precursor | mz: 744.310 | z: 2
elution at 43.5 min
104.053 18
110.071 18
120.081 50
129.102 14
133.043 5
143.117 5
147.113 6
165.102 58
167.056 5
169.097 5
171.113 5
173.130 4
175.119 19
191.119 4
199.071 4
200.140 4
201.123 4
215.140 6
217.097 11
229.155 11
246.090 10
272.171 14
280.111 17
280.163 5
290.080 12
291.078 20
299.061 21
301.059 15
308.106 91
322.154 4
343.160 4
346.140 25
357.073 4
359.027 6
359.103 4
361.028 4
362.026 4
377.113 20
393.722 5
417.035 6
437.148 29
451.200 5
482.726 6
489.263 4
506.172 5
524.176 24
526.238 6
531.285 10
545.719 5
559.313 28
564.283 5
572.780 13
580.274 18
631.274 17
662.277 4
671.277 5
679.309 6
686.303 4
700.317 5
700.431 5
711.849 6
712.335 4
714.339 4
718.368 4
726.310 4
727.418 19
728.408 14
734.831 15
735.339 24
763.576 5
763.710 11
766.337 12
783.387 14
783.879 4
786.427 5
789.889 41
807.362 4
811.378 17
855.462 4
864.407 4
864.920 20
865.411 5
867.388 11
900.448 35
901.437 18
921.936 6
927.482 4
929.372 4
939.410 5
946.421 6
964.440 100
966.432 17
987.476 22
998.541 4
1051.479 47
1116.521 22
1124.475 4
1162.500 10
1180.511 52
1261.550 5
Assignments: {"y1 +R": 175.119, "y2 +M[Oxidation]": 322.154, "y3 +E": 451.200, "y4 +L": 564.283, "y5 +D": 679.309, "y6 +S": 766.337, "y7 +T": 867.388, "y8 +P": 964.440, "y8++": 482.726, "y9 +S": 1051.479, "y9++": 526.238, "y10 +E": 1180.511, "b2 +FC[Carbamidomethyl]": 308.106, "b3 +E": 437.148, "b4 +S": 524.176, "y5-NH3": 662.277, "y8-CH4SO": 900.448, "y8-H2O": 946.421, "y9-CH4SO": 987.476, "y10-CH4SO": 1116.521, "y10-H2O": 1162.500, "b4-H2O": 506.172, "a2": 280.111, "int C[Carbamidomethyl]ES-H2O": 359.103, "int C[Carbamidomethyl]ES": 377.113, "immonium M": 104.053, "immonium F": 120.081, "immonium C(cam)": 133.043}
What it could be:
  FC[Carbamidomethyl]ESPTSDLEM[Oxidation]R [0.99]
Mods: carbamidomethylation on C2 and oxidation on M11
Chemical formula: C60H94N16O24S2
Monoisotopic mass: 1486.6068 Da
Backbone bonds with an ion: 10 of 11
From protein: Zinc finger protein 608 (ZNF608, Q9ULD9)
Protein's organism: Homo sapiens
Residues whose order the peaks leave open: F1-C2

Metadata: The sample under study is from Homo sapiens. The sample: strain: U2OS; extract: His10-SUMO-2 conjugate purification (denaturing). Digestion was done with trypsin. Fragmentation | HCD.